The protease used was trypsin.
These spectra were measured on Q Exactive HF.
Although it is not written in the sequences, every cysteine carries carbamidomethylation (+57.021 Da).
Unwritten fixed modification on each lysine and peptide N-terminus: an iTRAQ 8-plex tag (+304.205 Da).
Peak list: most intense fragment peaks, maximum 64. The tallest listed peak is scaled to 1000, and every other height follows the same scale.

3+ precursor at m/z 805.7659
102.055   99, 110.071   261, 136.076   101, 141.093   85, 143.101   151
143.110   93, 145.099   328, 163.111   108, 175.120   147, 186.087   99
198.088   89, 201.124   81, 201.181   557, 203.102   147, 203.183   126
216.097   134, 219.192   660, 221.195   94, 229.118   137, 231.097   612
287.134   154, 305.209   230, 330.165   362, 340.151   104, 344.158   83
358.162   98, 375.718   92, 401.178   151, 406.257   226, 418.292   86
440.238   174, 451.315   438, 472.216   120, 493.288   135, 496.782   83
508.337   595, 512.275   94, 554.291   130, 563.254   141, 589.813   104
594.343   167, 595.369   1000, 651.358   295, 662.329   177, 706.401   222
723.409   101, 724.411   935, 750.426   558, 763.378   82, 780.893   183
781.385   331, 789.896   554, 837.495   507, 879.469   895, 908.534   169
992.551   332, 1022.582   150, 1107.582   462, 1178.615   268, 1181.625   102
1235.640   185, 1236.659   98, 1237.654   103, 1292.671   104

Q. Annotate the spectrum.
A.
102.055 imm(E)
186.087 NA internal
198.088 TN-18 internal
201.124 VE-28 internal
216.097 TN internal
229.118 VE internal
287.134 TNA internal
305.209 whole tag
330.165 LES internal
340.151 EIN(+0.98)-18 internal
344.158 GTNA internal
358.162 EIN(+0.98) internal
406.257 b1
451.315 y1
493.288 b2
508.337 y2
594.343 b3
595.369 y3
651.358 b4
706.401 y4-18
724.411 y4
750.426 b5
837.495 y5
879.469 b6
908.534 y6
992.551 b7
1022.582 y7
1107.582 b8
1178.615 b9
1235.640 b10
1237.654 y10
1292.671 b11

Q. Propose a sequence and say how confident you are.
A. TSTGVEIN(+0.98)AGGTNALESGK
Confidence in the match: confident, 99%
Runners-up: none found